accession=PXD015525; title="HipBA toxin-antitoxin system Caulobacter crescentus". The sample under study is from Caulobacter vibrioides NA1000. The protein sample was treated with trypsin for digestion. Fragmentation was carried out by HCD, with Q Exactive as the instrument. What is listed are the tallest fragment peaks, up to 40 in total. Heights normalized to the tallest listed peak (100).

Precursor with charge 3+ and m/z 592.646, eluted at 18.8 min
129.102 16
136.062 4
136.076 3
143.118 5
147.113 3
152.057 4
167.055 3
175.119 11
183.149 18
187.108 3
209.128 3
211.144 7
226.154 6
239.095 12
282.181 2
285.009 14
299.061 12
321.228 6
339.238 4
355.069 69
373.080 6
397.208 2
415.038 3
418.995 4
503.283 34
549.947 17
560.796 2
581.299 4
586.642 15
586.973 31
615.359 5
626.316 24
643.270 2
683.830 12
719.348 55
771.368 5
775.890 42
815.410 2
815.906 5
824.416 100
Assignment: KPIADMDAYRAGLAQR [0.99]
Chemical formula: C76H126N24O23S
Calculated monoisotopic mass: 1774.9148 Da
Bond coverage: 9 of 15
Protein match: NADP-dependent malic enzyme (CCNA_03663, A0A0H3CFK2)
Position in protein: 417-432
Taxon: Caulobacter vibrioides
Precursor neutral mass: 1774.916 Da
Fragment ions: Imm-Y at 136.076, y1 at 175.119, internal PI-CO at 183.149, b2-NH3 at 209.128, internal PI at 211.144, b2 at 226.154, internal PIA at 282.181, b3-H2O at 321.228, b3 at 339.238, internal PIAD at 397.208, y9²⁺ at 503.283, y15³⁺ at 549.947, y10²⁺ at 560.796, prec-H2O³⁺ at 586.642, prec-NH3³⁺ at 586.973, y6 at 615.359, y11²⁺ at 626.316, internal PIADMD at 643.270, y12²⁺ at 683.830, y13²⁺ at 719.348, b7 at 771.368, y14²⁺ at 775.890, y15-H2O²⁺ at 815.410, y15-NH3²⁺ at 815.906, y15²⁺ at 824.416